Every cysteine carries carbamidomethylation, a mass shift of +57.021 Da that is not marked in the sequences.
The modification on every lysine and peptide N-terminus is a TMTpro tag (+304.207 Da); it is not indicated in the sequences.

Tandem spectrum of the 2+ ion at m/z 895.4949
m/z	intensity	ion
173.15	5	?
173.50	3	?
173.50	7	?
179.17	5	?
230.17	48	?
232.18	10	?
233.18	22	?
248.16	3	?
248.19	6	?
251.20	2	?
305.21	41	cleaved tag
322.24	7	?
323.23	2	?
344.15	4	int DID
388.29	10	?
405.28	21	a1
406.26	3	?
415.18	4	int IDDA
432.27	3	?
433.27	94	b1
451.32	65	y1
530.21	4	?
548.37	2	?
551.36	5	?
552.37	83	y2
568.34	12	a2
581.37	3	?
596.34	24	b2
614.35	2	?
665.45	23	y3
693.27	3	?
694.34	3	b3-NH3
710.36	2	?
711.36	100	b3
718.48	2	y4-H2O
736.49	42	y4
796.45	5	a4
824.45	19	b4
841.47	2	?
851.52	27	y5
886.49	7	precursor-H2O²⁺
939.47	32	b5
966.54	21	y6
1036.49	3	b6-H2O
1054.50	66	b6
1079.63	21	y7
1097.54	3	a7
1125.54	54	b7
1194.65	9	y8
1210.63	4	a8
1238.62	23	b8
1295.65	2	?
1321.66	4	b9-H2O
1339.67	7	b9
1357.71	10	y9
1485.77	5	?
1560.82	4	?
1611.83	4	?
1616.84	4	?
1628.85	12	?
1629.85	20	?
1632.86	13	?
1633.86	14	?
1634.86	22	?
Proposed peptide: QYDIDDAITK
Confidence: confident
PTMs: only the fixed ones; Chemical formula: C67[13C]14H130N14[15N]4O26; Calculated monoisotopic mass: 1788.9755 Da; Precursor mass error: -0.1 ppm; Share of listed intensity explained: 76%; Protein match: Plectin (Plec, A0A0G2K5T2); Position in protein: 4404-4413; Neutral mass: 1788.975 Da; Residues the ladder does not order: none

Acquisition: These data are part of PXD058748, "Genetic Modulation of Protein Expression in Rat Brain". The sample comes from Rattus norvegicus. The digestion used trypsin. MS instrument: Orbitrap Fusion | fragmentation: HCD.